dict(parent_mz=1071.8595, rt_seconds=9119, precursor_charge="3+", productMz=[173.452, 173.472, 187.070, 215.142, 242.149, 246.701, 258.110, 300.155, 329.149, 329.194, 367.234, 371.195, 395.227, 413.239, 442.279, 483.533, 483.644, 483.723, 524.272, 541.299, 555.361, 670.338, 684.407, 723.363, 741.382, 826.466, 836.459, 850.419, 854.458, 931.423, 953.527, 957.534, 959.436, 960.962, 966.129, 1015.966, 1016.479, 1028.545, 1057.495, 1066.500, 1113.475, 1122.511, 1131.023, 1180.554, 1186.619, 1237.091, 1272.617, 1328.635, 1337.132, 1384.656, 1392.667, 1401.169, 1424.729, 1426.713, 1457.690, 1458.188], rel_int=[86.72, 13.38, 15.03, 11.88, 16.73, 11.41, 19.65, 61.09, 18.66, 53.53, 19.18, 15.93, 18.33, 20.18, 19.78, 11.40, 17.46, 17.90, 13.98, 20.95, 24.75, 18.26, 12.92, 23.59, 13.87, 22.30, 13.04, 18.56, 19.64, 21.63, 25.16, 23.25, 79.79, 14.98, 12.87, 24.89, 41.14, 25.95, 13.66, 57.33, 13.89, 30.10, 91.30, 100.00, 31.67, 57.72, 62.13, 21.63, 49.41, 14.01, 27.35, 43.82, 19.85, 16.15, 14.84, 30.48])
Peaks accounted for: 329.194 [y(3)]; 442.279 [y(4)]; 555.361 [y(5)]; 684.407 [y(6)]; 826.466 [y(8)]; 957.534 [y(9)]; 1028.545 [y(10)]; 1186.619 [y(12)]; 1424.729 [y(14)]; 850.419 [y(17)^2]; 959.436 [y(19)^2]; 1015.966 [y(20)^2]; 1066.500 [y(21)^2]; 1131.023 [y(22)^2]; 1180.554 [y(23)^2]; 1237.091 [y(24)^2]; 1272.617 [y(25)^2]; 1337.132 [y(26)^2]; 1401.169 [y(27)^2]; 1457.690 [y(28)^2]; 187.070 [b(2)]; 300.155 [b(3)]; 413.239 [b(4)]; 541.299 [b(5)]; 670.338 [b(6)]; 741.382 [b(7)]; 854.458 [b(8)]; 953.527 [b(9)]; 1057.495 [y(21)-H2O^2]; 1122.511 [y(22)-NH3^2]; 1328.635 [y(26)-NH3^2]; 1392.667 [y(27)-NH3^2]; 395.227 [b(4)-H2O]; 524.272 [b(5)-NH3]; 723.363 [b(7)-H2O]; 836.459 [b(8)-H2O]; 242.149 [internal IQ]; 258.110 [internal QE]; 1458.188 [y(28)^2 isotope]
Match: EGIIQEALVETIGC[+58.0055]SGMTHSAAMAAEILPGR [90%]

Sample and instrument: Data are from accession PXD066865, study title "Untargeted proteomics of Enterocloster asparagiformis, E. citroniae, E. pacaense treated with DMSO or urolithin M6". Conditions of this sample: material: cell lysate; treatment: vehicle (DMSO); time: 4 h. Proteolytic enzyme: trypsin. The mass spectrometer used for acquisition was Orbitrap Fusion.